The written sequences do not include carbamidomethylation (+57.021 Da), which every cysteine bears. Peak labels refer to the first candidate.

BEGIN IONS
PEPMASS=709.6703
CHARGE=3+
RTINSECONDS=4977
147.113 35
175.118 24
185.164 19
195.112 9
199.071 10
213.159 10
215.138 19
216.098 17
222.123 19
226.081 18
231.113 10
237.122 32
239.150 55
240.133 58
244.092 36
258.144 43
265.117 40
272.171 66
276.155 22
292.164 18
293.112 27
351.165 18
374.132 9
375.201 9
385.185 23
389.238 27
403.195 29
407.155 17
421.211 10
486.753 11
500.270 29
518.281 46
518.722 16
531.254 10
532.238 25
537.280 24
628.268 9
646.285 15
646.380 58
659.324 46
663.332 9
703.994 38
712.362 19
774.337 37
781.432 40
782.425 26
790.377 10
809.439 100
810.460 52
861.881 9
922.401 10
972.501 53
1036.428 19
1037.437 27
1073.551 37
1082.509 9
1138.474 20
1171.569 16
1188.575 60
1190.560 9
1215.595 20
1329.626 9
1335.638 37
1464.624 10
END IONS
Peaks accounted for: 147.113 is y1 +K; 276.155 is y2 +E; 389.238 is y3 +L; 518.281 is y4 +E; 646.380 is y5 +K; 809.439 is y6 +Y; 972.501 is y7 +Y; 486.753 is y7²⁺; 1073.551 is y8 +T; 537.280 is y8²⁺; 1188.575 is y9 +D; 1335.638 is y10 +F; 258.144 is y2-H2O; 500.270 is y4-H2O; 659.324 is y10-H2O²⁺; 239.150 is b2-H2O; 240.133 is b2-NH3; 403.195 is b3-NH3; 531.254 is b4-H2O; 532.238 is b4-NH3; 646.285 is b5-NH3; 774.337 is b6-H2O; 1036.428 is b8-H2O; 518.722 is b8-H2O²⁺; 1138.474 is b9-NH3; 703.994 is precursor-NH3³⁺; 216.098 is int EN-CO; 226.081 is int EN-H2O; 237.122 is int TY-CO; 244.092 is int EN; 265.117 is int TY; 292.164 is int KY; 293.112 is int YE; 407.155 is int YEN
Interpretation: QKYENEFDTYYKELEK - 99%
PTMs: none
Molecular formula: C97H139N21O33
Theoretical neutral mass: 2125.9844 Da
Error: +2.2 ppm
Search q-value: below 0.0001
Taxon: Mytilus edulis
Precursor neutral mass: 2125.989 Da
Residues whose order the peaks leave open: Q1-E6

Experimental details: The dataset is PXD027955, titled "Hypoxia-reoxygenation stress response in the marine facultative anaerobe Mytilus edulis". Species: Mytilus edulis. Digestion: trypsin. Analysis was carried out on Q Exactive.